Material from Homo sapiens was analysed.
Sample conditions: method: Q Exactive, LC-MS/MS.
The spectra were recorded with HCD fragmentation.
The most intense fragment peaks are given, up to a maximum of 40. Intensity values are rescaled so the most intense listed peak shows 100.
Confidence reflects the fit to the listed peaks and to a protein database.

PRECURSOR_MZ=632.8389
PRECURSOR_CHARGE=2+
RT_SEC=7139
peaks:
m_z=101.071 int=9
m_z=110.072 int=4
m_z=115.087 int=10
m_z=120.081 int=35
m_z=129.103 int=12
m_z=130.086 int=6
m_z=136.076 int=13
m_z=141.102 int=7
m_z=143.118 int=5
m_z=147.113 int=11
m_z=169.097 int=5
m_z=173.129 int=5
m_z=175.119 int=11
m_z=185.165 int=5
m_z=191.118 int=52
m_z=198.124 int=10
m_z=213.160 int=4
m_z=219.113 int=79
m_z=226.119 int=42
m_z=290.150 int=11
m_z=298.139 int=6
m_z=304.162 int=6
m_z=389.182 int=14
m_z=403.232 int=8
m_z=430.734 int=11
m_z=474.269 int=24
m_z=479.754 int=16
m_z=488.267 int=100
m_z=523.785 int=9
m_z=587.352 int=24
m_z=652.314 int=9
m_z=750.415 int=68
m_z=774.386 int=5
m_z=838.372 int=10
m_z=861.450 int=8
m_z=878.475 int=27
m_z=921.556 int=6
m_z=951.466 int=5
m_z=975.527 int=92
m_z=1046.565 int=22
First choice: AFAPQYLAVER 0.99
From protein: 3-ketoacyl-CoA thiolase, mitochondrial (ACAA2, P42765)
Location: 322-332
Species: Homo sapiens
Observed mass: 1263.663 Da
Fragment ions:
y8^2 488.267
y8 975.527
b2 219.113
y6 750.415
a2 191.118
int(PQ) 226.119
Imm-F 120.081
y7 878.475
y5 587.352
y4 474.269
y9 1046.565
y8-NH3^2 479.754
int(PQY) 389.182
Imm-Y 136.076
y1 175.119
b3 290.150
y7-H2O^2 430.734
int(PQ-CO) 198.124
y9^2 523.785
Imm-Q 101.071
y7-NH3 861.450
y3 403.232
int(AP-CO) 141.102
y2 304.162
int(AP) 169.097
b7-NH3 774.386